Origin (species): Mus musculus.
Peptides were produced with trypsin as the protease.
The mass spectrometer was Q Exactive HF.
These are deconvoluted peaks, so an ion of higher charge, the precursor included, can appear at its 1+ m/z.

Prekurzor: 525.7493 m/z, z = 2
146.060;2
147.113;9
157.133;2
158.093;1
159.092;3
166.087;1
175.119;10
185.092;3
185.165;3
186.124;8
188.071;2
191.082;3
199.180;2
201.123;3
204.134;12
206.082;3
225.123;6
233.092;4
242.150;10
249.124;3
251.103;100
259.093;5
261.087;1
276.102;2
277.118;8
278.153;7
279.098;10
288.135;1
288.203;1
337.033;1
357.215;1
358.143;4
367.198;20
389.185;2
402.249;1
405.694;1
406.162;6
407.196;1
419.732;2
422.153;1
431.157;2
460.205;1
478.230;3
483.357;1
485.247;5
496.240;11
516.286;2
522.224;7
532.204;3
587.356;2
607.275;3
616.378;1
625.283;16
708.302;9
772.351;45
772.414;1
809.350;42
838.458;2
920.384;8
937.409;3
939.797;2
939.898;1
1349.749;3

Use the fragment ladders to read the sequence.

The precursor has m/z 525.7493 and charge 2+, which gives a neutral mass of 1049.484 Da.

y series, read from the C-terminus, starting from water plus a proton (19.018):
y1 147.113: +128.095 = K
y2 278.153: +131.040 = M
y3 407.196: +129.043 = E
y4 522.224: +115.028 = D
y5 708.302: +186.078 = W
y6 809.350: +101.048 = T
y7 937.409: +128.059 = Q
Subtracting the last y ion from MH+: 113.08 = L/I

matched_peptide = LQTWDEMK; calculated_mass = 1049.485 Da. The ladders do not distinguish L from I.

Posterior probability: 0.99
Identified fragments: y1 = 147.113, immonium W = 159.092, b2-NH3 = 225.123, b2 = 242.150, y2 = 278.153, y3-H2O = 389.185, y3 = 407.196, int. WDE = 431.157, y7-H2O(2+) = 460.205, y4 = 522.224, int. TWDE = 532.204, y5 = 708.302, y6 = 809.350, y7-NH3 = 920.384, y7 = 937.409